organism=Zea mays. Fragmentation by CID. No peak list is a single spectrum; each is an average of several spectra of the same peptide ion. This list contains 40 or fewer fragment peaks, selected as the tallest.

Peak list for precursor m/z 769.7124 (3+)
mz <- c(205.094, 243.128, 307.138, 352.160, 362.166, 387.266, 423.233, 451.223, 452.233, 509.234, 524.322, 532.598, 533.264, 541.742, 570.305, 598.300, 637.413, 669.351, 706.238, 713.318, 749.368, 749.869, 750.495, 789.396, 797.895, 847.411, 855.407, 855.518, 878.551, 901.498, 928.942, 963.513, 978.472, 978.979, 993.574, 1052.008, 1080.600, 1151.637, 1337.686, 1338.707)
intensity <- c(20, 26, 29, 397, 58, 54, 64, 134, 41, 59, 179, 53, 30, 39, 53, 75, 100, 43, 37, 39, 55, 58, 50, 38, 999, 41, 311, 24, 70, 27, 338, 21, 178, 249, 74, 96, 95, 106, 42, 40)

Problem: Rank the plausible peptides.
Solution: GFFVFDPC[Carbamidomethyl]GEASDQLIHVIR, 0.99

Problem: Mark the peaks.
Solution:
| m/z | ion |
|---|---|
| 205.094 | b2 |
| 352.160 | b3 |
| 362.166 | int(VFD) |
| 387.266 | y3 |
| 423.233 | a4 |
| 451.223 | b4 |
| 452.233 | b4+i |
| 509.234 | int(FVFD) |
| 524.322 | y4 |
| 570.305 | a5 |
| 598.300 | b5 |
| 637.413 | y5 |
| 669.351 | y12^2 |
| 713.318 | b6 |
| 749.368 | y13^2 |
| 749.869 | y13^2+i |
| 750.495 | y6 |
| 797.895 | y14^2 |
| 855.407 | y15^2 |
| 878.551 | y7 |
| 928.942 | y16^2 |
| 978.472 | y17^2 |
| 978.979 | y17^2+i |
| 993.574 | y8 |
| 1052.008 | y18^2 |
| 1080.600 | y9 |
| 1151.637 | y10 |
| 1337.686 | y12 |
| 1338.707 | y12+i |

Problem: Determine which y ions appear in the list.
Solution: y3, y4, y5, y6, y7, y8, y9, y10, y12, y13, y14, y15, y16, y17 and y18.

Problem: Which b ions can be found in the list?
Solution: b2, b3, b4, b5 and b6.